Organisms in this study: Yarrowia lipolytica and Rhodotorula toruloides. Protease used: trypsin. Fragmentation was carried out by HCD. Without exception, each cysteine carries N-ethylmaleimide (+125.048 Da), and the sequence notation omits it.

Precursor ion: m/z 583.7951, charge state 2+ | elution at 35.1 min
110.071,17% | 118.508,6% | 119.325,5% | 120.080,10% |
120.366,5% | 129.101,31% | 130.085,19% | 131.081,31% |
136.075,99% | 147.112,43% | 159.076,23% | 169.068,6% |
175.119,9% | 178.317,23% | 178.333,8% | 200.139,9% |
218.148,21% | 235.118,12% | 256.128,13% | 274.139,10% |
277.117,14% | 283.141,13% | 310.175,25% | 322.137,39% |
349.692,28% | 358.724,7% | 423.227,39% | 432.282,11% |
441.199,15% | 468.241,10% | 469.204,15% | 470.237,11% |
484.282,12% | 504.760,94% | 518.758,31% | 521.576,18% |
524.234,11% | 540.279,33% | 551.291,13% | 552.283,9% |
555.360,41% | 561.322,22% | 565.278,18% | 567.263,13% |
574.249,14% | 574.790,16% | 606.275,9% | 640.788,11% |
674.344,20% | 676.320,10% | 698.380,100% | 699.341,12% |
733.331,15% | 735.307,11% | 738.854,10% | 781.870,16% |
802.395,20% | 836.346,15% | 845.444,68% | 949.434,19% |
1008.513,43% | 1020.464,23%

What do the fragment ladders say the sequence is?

Converting the precursor at m/z 583.7951 (2+) to neutral mass gives 1165.576 Da.

y-ion series, C-terminus onward, starting at 19.018 (water plus a proton):
y1 147.112: +128.094 = K
y2 218.148: +71.036 = A
y4 432.282: +214.134 = possibly L/I + T (order not shown)
y5 561.322: +129.040 = E
y6 698.380: +137.058 = H
y7 845.444: +147.064 = F
y8 1008.513: +163.069 = Y
Difference between MH+ and the last y ion: 158.07 = possibly A + S, or G + T (order not shown)

b series, N-terminal residue first, counted from a proton (1.007):
b2 159.076: +158.069 = possibly A + S, or G + T (order not shown)
b3 322.137: +163.061 = Y
b4 469.204: +147.067 = F
b5 606.275: +137.071 = H
b6 735.307: +129.032 = E
b7 836.346: +101.039 = T
b8 949.434: +113.088 = L/I
b9 1020.464: +71.030 = A
Delta mass, final b ion to full peptide (MH+ minus water): 128.11 = K

Result: [gap 158.069]YFHETLAK, incomplete where a mass is shown. I and L are not distinguished.

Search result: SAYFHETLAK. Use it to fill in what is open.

SA accounts for the 158.069 gap (calc. 158.069).
Total: 1165.577 Da calculated, 1165.576 Da from the precursor.

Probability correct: 99%
Identified fragments:
  110.071 H immonium
  120.080 F immonium
  129.101 y1-H2O
  130.085 y1-NH3
  131.081 a2
  136.075 Y immonium
  147.112 y1
  159.076 b2
  200.139 y2-H2O
  218.148 y2
  322.137 b3
  349.692 y6++
  423.227 y7++
  432.282 y4
  469.204 b4
  504.760 y8++
  540.279 y9++
  561.322 y5
  574.790 precursor-H2O++
  606.275 b5
  698.380 y6
  735.307 b6
  836.346 b7
  845.444 y7
  949.434 b8
  1008.513 y8
  1020.464 b9